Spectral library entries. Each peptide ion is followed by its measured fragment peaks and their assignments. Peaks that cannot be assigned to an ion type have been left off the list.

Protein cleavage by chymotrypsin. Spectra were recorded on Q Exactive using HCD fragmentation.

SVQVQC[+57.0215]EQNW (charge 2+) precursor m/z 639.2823
133.042,5 (imm. C(cam)); 159.091,81 (imm. W); 159.112,70 (a2)
187.108,36 (b2); 200.140,12 (internal-VQ-CO); 205.097,41 (y1)
228.134,20 (internal-VQ); 240.097,7 (internal-EQ-H2O); 243.108,7 (internal-QN)
258.108,5 (internal-EQ); 262.086,5 (internal-C[+57.0215]E-CO); 272.070,11 (internal-C[+57.0215]E-H2O)
289.097,8 (internal-QC[+57.0215]); 290.080,14 (internal-C[+57.0215]E); 297.155,7 (b3-H2O)
302.113,27 (y2-NH3); 315.166,100 (b3); 319.140,27 (y2)
356.193,15 (internal-QVQ); 386.239,8 (a4); 388.165,6 (internal-VQC[+57.0215])
400.127,8 (internal-QC[+57.0215]E-H2O); 414.234,32 (b4); 418.139,28 (internal-QC[+57.0215]E)
429.186,10 (y3-H2O); 430.172,8 (y3-NH3); 447.199,7 (y3)
532.182,11 (internal-C[+57.0215]EQN); 542.293,7 (b5); 546.197,10 (internal-QC[+57.0215]EQ)
702.325,7 (b6); 719.243,9 (y5-NH3); 736.274,5 (y5)
831.368,5 (b7); 846.321,8 (y6-H2O)
Confidence: very high

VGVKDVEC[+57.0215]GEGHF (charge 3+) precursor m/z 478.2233
133.043,50 (imm. C(cam)); 157.097,28 (b2); 166.086,11 (y1)
167.092,19 (internal-GH-CO); 195.087,25 (internal-GH); 244.129,13 (internal-KD)
303.145,44 (y2); 343.199,23 (internal-VKD); 344.630,7 (y6-H2O 2+)
353.636,22 (y6 2+); 360.166,61 (y3); 381.149,30 (internal-GEGH)
400.219,25 (internal-GVKD); 471.293,16 (a5); 489.211,13 (y4)
499.287,38 (b5); 528.223,12 (y5-H2O); 546.231,100 (y5)
570.361,12 (a6); 580.247,14 (y10-H2O 2+); 589.250,54 (y10 2+)
598.357,59 (b6); 658.294,14 (y12-H2O 2+); 658.787,7 (y12-NH3 2+)
667.296,59 (y12 2+); 688.252,17 (y6-H2O); 706.260,80 (y6)
727.401,42 (b7); 817.294,17 (y7-H2O); 835.301,23 (y7)
934.364,22 (y8); 1031.390,21 (y9-H2O); 1049.397,60 (y9)
1177.490,7 (y10)
Confidence: very high

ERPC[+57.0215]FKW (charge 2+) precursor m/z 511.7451
205.096,38 (y1); 269.124,27 (b2-NH3); 286.148,27 (b2)
543.234,30 (b4); 662.307,90 (a5); 690.302,100 (b5)
818.394,41 (b6)
Confidence: very high

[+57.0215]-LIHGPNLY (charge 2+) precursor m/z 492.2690
136.076,59 (imm. Y); 143.118,41 (a1); 182.081,58 (y1)
195.088,7 (internal-HG); 251.150,4 (internal-IH); 256.201,17 (a2)
269.124,4 (internal-GPN); 284.197,4 (b2); 295.166,9 (y2)
308.169,2 (internal-IHG); 345.190,21 (b6 2+); 382.209,5 (internal-GPNL)
401.733,4 (b7 2+); 406.183,28 (internal-HGPN); 421.255,26 (b3)
478.277,17 (b4); 546.260,5 (y5-NH3); 661.375,11 (a6)
683.314,6 (y6-NH3); 689.373,100 (b6); 700.343,4 (y6)
774.460,16 (a7); 796.403,5 (y7-NH3); 802.457,25 (b7)
813.429,3 (y7)
Confidence: high